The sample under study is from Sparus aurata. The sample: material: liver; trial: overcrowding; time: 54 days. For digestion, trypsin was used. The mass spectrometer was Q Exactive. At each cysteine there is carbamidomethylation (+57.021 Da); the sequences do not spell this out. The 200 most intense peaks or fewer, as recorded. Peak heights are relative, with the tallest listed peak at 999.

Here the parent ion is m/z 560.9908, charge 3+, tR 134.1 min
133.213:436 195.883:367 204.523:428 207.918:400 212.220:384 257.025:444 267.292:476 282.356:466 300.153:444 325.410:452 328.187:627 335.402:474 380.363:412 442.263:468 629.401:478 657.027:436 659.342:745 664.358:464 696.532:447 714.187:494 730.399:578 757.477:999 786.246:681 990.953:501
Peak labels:
y7 757.477
b6 659.342
Possible peptides:
  GPLEYVPPAAVEVVLK 60%
Observed mass: 1679.951 Da